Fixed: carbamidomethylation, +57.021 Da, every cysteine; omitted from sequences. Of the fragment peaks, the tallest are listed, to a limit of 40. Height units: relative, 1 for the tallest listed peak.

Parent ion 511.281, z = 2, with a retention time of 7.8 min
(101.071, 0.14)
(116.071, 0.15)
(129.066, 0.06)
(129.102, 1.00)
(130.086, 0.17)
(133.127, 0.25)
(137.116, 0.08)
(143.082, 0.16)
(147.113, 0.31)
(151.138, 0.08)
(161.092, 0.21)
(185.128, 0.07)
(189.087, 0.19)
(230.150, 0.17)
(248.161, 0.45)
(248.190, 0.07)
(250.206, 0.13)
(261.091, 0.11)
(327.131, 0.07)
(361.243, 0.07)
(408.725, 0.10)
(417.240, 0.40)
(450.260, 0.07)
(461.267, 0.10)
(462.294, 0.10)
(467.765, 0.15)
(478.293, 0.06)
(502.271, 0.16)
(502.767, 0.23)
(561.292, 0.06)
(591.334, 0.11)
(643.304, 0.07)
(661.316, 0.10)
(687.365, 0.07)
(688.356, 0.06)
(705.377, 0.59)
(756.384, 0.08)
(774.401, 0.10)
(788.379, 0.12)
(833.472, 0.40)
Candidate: STKNETITK - 99%
Share of listed intensity explained: 75%
Backbone bonds with an ion: 8 of 8
Protein's organism: Homo sapiens
What each peak is: 129.10 y1-H2O | 130.09 y1-NH3 | 147.11 y1 | 161.09 a2 | 189.09 b2 | 230.15 y2-H2O | 248.16 y2 | 361.24 y3 | 408.73 y7-NH3(2+) | 417.24 y7(2+) | 462.29 y4 | 467.77 y8(2+) | 502.27 precursor-H2O(2+) | 502.77 precursor-NH3(2+) | 591.33 y5 | 643.30 b6-H2O | 661.32 b6 | 687.37 y6-H2O | 688.36 y6-NH3 | 705.38 y6 | 756.38 b7-H2O | 774.40 b7 | 833.47 y7

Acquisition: Sampled organism(s): Homo sapiens. The sample: extract: whole proteome; method: triplex SILAC (light/medium/heavy), basic reversed-phase fractionation, Q Exactive; silac mix: light lenalidomide 1 uM, medium lenalidomide 10 uM, heavy DMSO; fraction: 04. The digestion used trypsin. The data were collected using HCD fragmentation.